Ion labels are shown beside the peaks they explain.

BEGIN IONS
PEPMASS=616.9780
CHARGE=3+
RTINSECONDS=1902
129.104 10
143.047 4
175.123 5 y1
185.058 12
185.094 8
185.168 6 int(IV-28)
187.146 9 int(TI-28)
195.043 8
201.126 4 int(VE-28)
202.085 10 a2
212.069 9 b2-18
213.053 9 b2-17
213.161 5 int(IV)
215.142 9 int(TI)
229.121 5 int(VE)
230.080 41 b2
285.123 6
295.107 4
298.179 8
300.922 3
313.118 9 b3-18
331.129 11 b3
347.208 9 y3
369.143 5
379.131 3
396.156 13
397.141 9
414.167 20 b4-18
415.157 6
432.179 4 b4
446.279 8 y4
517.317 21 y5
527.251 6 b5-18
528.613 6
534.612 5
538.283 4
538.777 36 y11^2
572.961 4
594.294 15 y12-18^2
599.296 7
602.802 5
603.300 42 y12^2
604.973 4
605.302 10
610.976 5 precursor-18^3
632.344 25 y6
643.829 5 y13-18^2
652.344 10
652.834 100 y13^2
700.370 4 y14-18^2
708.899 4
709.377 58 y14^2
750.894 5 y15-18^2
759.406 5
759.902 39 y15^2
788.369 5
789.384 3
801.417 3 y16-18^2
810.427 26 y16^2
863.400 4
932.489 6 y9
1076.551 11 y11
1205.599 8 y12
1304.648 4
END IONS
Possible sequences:
* DNTTIVEGSGDKN[Deamidated]AVATR (prob. 99%)
PTMs: deamidation on N13; Monoisotopic mass: 1847.8861 Da; Intensity explained: 77%; Backbone bonds with an ion: 12 of 17; Measured neutral mass: 1847.912 Da; Order not shown by the fragments: D1-N2, G8-S9, G10-K12, A16-T17

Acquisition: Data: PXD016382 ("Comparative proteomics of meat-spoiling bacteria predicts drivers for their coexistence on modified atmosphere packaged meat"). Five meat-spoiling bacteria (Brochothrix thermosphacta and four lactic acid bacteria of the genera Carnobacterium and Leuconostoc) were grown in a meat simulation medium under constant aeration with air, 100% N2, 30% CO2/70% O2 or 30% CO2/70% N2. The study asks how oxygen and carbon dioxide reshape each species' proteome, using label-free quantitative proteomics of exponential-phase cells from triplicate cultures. Experimental condition: material: bacterial cells; medium: meat simulation medium; time: exponential growth phase. The protease used was trypsin. Measured on Q Exactive HF-X (HCD).